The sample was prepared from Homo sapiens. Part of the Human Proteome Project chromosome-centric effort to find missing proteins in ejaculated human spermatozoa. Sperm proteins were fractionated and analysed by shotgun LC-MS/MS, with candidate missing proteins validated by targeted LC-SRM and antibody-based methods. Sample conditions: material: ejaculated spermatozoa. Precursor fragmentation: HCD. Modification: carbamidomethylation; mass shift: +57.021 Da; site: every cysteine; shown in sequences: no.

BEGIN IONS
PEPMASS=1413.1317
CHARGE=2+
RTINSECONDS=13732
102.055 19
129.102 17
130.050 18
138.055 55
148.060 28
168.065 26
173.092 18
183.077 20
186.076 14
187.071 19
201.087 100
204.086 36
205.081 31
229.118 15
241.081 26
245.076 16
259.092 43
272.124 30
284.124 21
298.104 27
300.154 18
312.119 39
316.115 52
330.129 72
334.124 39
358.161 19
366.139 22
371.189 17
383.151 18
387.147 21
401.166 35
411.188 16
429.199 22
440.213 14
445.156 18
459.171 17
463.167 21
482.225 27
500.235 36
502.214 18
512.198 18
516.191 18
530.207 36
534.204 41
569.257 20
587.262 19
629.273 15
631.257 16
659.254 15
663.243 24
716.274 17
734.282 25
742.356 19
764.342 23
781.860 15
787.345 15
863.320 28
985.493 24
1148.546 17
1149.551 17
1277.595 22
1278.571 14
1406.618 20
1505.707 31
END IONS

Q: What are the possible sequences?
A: EDLAALEKDYEEVGVDSVEAEAEEGE
How sure: probable, 90%
Close rivals: -

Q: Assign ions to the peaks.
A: a(1) = 102.055 | y(1)-18 = 130.050 | y(1) = 148.060 | internal EA-28 = 173.092 | internal EA-18 = 183.077 | y(2)-18 = 187.071 | internal EA = 201.087 | y(2) = 205.081 | internal DL = 229.118 | internal EE-18 = 241.081 | b(2) = 245.076 | internal EE = 259.092 | internal GVD = 272.124 | internal DLA = 300.154 | internal EAE-18 = 312.119 | y(3)-18 = 316.115 | internal EAE = 330.129 | y(3) = 334.124 | b(3) = 358.161 | internal DLAA = 371.189 | internal EAEA = 401.166 | b(4)-18 = 411.188 | b(4) = 429.199 | y(4)-18 = 445.156 | internal EAEE = 459.171 | y(4) = 463.167 | b(5)-18 = 482.225 | b(5) = 500.235 | y(5)-18 = 516.191 | y(5) = 534.204 | y(6) = 663.243 | y(7)-18 = 716.274 | y(7) = 734.282 | b(7) = 742.356 | b(14)^2 = 781.860 | y(8) = 863.320 | b(9) = 985.493 | b(10) = 1148.546 | b(10) M+1 = 1149.551 | b(11) = 1277.595 | b(12) = 1406.618 | b(13) = 1505.707

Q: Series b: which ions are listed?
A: b2, b3, b4, b5, b7, b9, b10, b11, b12, b13 and b14.

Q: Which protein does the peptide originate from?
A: Tubulin alpha-3C chain (TUBA3C, P0DPH7), residues 423 to 448; it is shared, with other genes numbering 1.

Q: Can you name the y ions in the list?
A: y1, y2, y3, y4, y5, y6, y7 and y8.